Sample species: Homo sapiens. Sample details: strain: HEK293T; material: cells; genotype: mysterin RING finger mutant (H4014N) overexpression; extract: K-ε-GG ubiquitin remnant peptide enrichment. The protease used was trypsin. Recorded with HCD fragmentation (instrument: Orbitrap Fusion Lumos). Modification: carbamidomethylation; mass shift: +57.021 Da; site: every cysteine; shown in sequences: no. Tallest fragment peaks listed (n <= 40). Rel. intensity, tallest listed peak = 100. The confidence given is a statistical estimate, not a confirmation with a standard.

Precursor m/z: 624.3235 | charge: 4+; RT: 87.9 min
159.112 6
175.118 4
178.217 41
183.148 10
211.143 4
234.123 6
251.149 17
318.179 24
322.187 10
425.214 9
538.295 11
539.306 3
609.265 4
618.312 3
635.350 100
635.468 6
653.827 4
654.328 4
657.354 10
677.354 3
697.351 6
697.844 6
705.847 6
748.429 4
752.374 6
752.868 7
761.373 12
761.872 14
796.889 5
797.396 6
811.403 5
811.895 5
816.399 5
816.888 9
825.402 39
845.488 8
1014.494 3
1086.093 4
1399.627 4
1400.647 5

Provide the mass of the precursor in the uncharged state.
Taking the proton mass 1.00728 off the m/z and then multiplying by 4 gives 2493.265 Da.

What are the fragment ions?
y1 175.12
y3 425.21
y4 538.30
y5 635.35
y5(2+) 318.18
y6 748.43
y7 845.49
b2 251.15
b3 322.19
b10(2+) 653.83
b12(2+) 761.37
b13(2+) 796.89
b14(2+) 825.40
b12-H2O(2+) 752.37
b14-H2O(2+) 816.40
b14-NH3(2+) 816.89
internal-PL-CO 183.15
internal-PL 211.14
b10(2+)+i 654.33
b12(2+)+i 761.87
b13(2+)+i 797.40

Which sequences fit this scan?
LHAWFSWLHQSQAGPLPLSYR 0.99

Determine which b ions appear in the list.
b2, b3, b10, b12, b13 and b14.

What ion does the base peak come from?
Peak m/z 635.350 -> y5: the last 5 residues (PLSYR), charge 1+.

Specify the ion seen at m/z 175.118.
Ion: y1. m/z: 175.118. Corresponds to the last residue (R), charge 1+.

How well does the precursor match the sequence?
Referenced to the computed m/z of 624.3249, the error is -2.3 ppm.